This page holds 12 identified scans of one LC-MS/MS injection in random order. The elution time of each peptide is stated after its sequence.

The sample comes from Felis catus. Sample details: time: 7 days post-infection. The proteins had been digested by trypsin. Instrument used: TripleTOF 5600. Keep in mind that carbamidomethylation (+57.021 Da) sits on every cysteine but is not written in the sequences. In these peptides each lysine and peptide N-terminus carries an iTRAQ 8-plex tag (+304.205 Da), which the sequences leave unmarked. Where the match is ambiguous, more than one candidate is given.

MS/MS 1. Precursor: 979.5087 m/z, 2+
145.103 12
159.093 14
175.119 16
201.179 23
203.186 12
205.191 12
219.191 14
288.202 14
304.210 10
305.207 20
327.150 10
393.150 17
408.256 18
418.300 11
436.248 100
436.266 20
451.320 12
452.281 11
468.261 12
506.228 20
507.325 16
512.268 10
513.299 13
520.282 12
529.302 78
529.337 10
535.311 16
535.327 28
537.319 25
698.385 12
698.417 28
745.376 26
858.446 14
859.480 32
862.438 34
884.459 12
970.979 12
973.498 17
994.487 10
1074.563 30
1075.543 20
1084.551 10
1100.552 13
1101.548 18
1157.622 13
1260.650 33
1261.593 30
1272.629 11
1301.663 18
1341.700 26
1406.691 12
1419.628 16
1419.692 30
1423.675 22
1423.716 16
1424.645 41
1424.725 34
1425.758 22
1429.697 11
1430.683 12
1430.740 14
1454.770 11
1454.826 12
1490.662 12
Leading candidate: MVYWTDISEPSIGR (0.99)
Fragment annotation:
- 159.093: imm. W
- 175.119: y1
- 408.256: a1
- 436.248: b1
- 507.325: a2
- 529.302: y5
- 535.327: b2
- 698.385: b3
- 745.376: y7
- 884.459: b4
- 970.979: precursor-NH3++
- 973.498: y9
- 1074.563: y10
- 1100.552: b6
- 1423.675: y12
- 1429.697: b9
Elution time: 42.9 minutes

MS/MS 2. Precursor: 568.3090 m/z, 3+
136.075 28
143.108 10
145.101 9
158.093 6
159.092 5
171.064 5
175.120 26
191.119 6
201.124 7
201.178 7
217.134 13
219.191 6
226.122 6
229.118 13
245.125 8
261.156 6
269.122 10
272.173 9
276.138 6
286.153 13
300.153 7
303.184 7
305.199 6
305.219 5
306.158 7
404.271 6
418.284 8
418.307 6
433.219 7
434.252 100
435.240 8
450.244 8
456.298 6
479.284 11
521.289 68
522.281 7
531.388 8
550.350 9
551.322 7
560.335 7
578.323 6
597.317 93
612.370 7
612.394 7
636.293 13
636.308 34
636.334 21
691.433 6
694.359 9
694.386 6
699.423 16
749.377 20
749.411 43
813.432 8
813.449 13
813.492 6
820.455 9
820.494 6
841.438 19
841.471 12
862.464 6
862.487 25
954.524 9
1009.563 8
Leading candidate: EYPFILDAFQR (0.99)
Fragment annotation:
- 136.075: imm. Y
- 158.093: y1-NH3
- 175.120: y1
- 201.124: LD-CO internal
- 229.118: LD internal
- 286.153: y2-NH3
- 300.153: LDA internal
- 433.219: y3-NH3
- 434.252: b1
- 450.244: y3
- 521.289: y4
- 597.317: b2
- 636.308: y5
- 694.359: b3
- 813.449: a4
- 841.438: b4
- 862.487: y7
- 954.524: b5
- 1009.563: y8
Elution time: 47.7 minutes

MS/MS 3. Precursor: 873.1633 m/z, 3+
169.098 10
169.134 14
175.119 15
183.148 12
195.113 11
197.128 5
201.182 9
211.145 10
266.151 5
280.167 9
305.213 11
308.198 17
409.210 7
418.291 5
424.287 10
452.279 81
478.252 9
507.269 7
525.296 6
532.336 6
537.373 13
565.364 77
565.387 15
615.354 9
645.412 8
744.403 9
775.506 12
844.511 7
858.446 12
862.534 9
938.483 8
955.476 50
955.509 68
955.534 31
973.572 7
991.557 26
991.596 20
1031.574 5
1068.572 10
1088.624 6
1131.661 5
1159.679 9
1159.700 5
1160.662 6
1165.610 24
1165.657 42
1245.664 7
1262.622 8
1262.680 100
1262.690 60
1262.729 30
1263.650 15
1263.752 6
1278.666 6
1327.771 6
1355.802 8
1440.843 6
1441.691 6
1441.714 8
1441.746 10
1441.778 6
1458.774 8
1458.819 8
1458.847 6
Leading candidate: FIPLSEPAPVPPIPNEQQLAR (0.99)
Fragment annotation:
- 169.098: PA internal
- 169.134: PV-CO internal
- 175.119: y1
- 183.148: IP-CO internal
- 195.113: PP internal
- 197.128: PV internal
- 211.145: IP internal
- 266.151: PAP internal
- 305.213: cleaved tag
- 308.198: PPI internal
- 424.287: a1
- 452.279: b1
- 478.252: y8++
- 537.373: a2
- 565.364: b2
- 615.354: y5
- 744.403: y6
- 775.506: b4
- 844.511: b5-H2O
- 858.446: y7
- 862.534: b5
- 938.483: y8-NH3
- 955.509: y8
- 973.572: b6-H2O
- 991.557: b6
- 1068.572: y9
- 1088.624: b7
- 1159.679: b8
- 1165.610: y10
- 1245.664: y11-NH3
- 1262.690: y11
- 1355.802: b10
- 1441.778: y13-NH3
- 1458.819: y13
Elution time: 43.8 minutes

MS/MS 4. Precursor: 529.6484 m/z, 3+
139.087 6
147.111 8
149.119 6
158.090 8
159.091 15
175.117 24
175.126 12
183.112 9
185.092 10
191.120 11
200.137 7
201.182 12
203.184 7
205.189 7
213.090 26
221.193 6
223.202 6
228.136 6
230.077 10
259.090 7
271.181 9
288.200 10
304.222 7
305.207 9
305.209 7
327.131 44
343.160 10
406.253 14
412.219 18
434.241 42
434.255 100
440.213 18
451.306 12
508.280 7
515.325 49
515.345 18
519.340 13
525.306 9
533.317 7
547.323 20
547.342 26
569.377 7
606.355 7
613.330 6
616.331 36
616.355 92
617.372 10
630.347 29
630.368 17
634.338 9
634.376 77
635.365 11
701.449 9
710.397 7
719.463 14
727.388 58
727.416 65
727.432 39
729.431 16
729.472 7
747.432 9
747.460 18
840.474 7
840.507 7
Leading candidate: EISLLPDNLLR (0.99)
Fragment annotation:
- 158.090: y1-NH3
- 175.117: y1
- 228.136: NL internal
- 230.077: DN internal
- 271.181: y2-NH3
- 288.200: y2
- 327.131: PDN internal
- 343.160: DNL internal
- 406.253: a1
- 434.255: b1
- 440.213: LPDN internal
- 515.325: y4
- 519.340: a2
- 547.342: b2
- 613.330: y5-NH3
- 616.355: b3-H2O
- 630.347: y5
- 634.376: b3
- 710.397: y6-NH3
- 719.463: a4
- 727.416: y6
- 729.431: b4-H2O
- 747.460: b4
- 840.507: y7
Elution time: 44.4 minutes

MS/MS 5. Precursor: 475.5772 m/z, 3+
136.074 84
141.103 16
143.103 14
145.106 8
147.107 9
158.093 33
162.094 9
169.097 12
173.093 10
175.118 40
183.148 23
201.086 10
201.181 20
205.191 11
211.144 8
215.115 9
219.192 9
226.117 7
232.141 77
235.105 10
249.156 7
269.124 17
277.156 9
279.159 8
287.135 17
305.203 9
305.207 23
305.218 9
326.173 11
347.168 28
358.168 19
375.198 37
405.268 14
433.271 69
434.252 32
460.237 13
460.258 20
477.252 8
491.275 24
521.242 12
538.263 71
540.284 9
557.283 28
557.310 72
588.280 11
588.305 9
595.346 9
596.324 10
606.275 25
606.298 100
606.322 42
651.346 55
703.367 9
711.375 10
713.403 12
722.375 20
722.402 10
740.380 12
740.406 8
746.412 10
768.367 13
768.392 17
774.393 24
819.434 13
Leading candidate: EGDPAIYAER (0.99)
Fragment annotation:
- 136.074: imm. Y
- 141.103: PA-CO internal
- 158.093: y1-NH3
- 169.097: PA internal
- 173.093: AE-CO internal
- 175.118: y1
- 201.086: AE internal
- 235.105: YA internal
- 277.156: IY internal
- 287.135: y2-NH3
- 326.173: y5++
- 358.168: y3-NH3
- 375.198: y3
- 434.252: b1
- 491.275: b2
- 521.242: y4-NH3
- 538.263: y4
- 606.298: b3
- 651.346: y5
- 703.367: b4
- 722.375: y6
- 774.393: b5
- 819.434: y7
Elution time: 22.4 minutes

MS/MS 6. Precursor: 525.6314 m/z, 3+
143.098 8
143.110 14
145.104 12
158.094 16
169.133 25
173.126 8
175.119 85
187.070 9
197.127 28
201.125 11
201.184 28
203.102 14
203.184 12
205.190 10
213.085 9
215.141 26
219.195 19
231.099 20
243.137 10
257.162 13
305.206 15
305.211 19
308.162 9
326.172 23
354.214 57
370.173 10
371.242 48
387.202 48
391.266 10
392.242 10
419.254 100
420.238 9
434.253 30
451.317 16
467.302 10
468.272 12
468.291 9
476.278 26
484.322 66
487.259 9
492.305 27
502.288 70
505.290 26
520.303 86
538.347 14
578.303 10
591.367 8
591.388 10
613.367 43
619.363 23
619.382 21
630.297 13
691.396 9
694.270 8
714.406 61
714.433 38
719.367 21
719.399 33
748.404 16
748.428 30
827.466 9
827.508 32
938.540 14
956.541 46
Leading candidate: NTVEITELPVR (0.99)
Fragment annotation:
- 158.094: y1-NH3
- 169.133: PV-CO internal
- 175.119: y1
- 197.127: PV internal
- 201.125: TV internal
- 203.102: TE-CO internal
- 213.085: TE-H2O internal
- 231.099: TE internal
- 257.162: y2-NH3
- 305.211: cleaved tag
- 354.214: y3-NH3
- 371.242: y3
- 391.266: a1
- 419.254: b1
- 467.302: y4-NH3
- 484.322: y4
- 492.305: a2
- 502.288: b2-H2O
- 520.303: b2
- 591.367: a3
- 613.367: y5
- 619.363: b3
- 714.406: y6
- 748.404: b4
- 827.508: y7
- 938.540: y8-H2O
- 956.541: y8
Elution time: 32.0 minutes

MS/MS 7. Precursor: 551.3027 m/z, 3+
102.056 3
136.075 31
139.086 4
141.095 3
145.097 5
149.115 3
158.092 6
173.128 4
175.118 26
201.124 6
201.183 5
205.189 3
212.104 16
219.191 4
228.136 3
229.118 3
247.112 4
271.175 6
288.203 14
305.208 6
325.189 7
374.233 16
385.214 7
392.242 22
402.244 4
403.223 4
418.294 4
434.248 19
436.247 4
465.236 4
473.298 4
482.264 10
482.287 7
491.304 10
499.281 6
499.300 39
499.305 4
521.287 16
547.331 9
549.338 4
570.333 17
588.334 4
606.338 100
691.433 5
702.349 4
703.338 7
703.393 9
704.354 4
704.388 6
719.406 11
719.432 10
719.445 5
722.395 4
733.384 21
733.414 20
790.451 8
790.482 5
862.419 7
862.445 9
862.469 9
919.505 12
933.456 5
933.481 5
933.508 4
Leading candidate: SVDLAEYAPNLR (0.99)
Fragment annotation:
- 102.056: imm. E
- 136.075: imm. Y
- 158.092: y1-NH3
- 175.118: y1
- 201.124: DL-CO internal
- 212.104: PN internal
- 229.118: DL internal
- 271.175: y2-NH3
- 288.203: y2
- 325.189: PNL internal
- 385.214: y3-NH3
- 392.242: b1
- 402.244: y3
- 473.298: b2-H2O
- 482.264: y4-NH3
- 491.304: b2
- 499.300: y4
- 570.333: y5
- 588.334: b3-H2O
- 606.338: b3
- 691.433: a4
- 719.432: b4
- 733.414: y6
- 790.451: b5
- 862.445: y7
- 919.505: b6
- 933.481: y8
Elution time: 36.1 minutes

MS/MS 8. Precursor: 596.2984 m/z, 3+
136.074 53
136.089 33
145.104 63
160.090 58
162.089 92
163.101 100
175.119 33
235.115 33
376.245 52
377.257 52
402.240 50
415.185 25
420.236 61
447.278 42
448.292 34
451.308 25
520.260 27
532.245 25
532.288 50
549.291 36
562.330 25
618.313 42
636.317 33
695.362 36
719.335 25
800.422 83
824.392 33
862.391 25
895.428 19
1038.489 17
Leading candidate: DESTSVDM(ox)SLVQR (0.99)
Fragment annotation:
- 175.119: y1
- 402.240: y3
- 420.236: b1
- 549.291: b2
- 618.313: b3-H2O
- 636.317: b3
- 800.422: y7-CH4SO
- 824.392: b5
- 1038.489: b7
Elution time: 22.2 minutes

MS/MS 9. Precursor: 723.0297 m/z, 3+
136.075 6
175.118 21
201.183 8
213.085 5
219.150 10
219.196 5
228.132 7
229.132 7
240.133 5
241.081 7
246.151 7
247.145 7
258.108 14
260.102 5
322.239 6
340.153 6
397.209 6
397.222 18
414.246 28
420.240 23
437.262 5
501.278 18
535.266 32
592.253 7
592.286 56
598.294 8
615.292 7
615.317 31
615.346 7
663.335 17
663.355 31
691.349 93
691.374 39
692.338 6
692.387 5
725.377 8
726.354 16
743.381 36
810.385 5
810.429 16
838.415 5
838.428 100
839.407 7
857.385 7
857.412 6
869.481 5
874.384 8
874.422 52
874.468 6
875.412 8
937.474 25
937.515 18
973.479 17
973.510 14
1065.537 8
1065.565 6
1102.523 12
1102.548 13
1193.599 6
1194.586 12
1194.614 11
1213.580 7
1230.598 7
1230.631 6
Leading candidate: DDGVFVQEVMQNSPAAR (0.99)
Fragment annotation:
- 175.118: y1
- 219.150: VF-CO internal
- 228.132: VQ internal
- 229.132: y2-NH3
- 240.133: PAA internal
- 247.145: VF internal
- 258.108: QE internal
- 397.222: y4-NH3
- 414.246: y4
- 420.240: b1
- 501.278: y5
- 535.266: b2
- 592.286: b3
- 598.294: y6-NH3
- 615.317: y6
- 691.349: b4
- 725.377: y7-H2O
- 726.354: y7-NH3
- 743.381: y7
- 810.429: a5
- 838.428: b5
- 857.385: y8-NH3
- 874.422: y8
- 973.479: y9
- 1065.565: b7
- 1102.523: y10
- 1194.586: b8
- 1213.580: y11-NH3
- 1230.598: y11
Elution time: 39.5 minutes

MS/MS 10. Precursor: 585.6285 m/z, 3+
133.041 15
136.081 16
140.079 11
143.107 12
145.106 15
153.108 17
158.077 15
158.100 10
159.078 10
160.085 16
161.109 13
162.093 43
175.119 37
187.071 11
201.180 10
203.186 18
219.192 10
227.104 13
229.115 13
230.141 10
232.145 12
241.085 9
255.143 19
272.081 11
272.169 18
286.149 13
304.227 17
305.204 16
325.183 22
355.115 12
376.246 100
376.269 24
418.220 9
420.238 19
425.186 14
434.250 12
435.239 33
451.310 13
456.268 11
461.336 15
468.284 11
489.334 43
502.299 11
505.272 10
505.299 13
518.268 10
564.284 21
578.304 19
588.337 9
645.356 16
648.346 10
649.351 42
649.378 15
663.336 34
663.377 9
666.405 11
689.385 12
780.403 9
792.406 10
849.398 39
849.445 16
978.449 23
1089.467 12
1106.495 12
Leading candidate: AICQEGEVEYPR (0.99)
Fragment annotation:
- 133.041: imm. C(cam)
- 175.119: y1
- 255.143: y2-NH3
- 272.169: y2
- 376.246: b1
- 435.239: y3
- 461.336: a2
- 489.334: b2
- 564.284: y4
- 649.351: b3
- 663.336: y5
- 849.398: y7
- 978.449: y8
- 1089.467: y9-NH3
- 1106.495: y9
Elution time: 25.6 minutes

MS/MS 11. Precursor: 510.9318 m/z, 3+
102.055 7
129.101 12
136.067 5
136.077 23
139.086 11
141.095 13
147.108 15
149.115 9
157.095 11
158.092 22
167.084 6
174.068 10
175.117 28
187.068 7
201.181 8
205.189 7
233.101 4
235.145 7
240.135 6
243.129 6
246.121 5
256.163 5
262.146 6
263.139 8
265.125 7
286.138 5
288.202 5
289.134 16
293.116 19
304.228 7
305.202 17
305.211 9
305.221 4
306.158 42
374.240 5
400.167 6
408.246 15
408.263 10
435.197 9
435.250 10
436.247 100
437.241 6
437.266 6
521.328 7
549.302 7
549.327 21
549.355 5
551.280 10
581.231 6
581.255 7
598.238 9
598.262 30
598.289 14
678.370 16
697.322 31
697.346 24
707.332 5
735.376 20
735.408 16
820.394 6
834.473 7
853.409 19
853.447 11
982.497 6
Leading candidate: MIEGVVYEMR (0.99)
Fragment annotation:
- 102.055: imm. E
- 129.101: GV-CO internal
- 136.077: imm. Y
- 157.095: GV internal
- 158.092: y1-NH3
- 175.117: y1
- 187.068: EG internal
- 256.163: GVV internal
- 263.139: VY internal
- 286.138: EGV internal
- 289.134: y2-NH3
- 305.211: cleaved tag
- 306.158: y2
- 408.263: a1
- 435.197: y3
- 436.247: b1
- 521.328: a2
- 549.327: b2
- 581.231: y4-NH3
- 598.262: y4
- 678.370: b3
- 697.346: y5
- 735.408: b4
- 834.473: b5
- 853.409: y7
Elution time: 41.9 minutes

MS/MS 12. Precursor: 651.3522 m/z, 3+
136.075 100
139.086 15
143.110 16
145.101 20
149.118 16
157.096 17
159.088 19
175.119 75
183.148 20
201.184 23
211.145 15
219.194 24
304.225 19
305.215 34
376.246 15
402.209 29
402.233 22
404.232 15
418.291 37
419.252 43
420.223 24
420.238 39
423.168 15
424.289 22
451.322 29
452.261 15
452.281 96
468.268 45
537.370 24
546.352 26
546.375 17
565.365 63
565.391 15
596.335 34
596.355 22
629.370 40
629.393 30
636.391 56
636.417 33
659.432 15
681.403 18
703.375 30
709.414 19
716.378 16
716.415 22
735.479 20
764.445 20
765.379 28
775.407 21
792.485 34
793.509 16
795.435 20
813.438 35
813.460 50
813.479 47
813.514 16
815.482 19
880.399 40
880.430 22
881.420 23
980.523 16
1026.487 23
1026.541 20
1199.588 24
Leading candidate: YQLSDDLPSPLPFR (0.99)
Fragment annotation:
- 136.075: imm. Y
- 175.119: y1
- 402.209: y3-NH3
- 468.268: b1
- 596.335: b2
- 629.370: y5
- 709.414: b3
- 716.415: y6
- 813.460: y7
- 1026.487: b6
Elution time: 43.6 minutes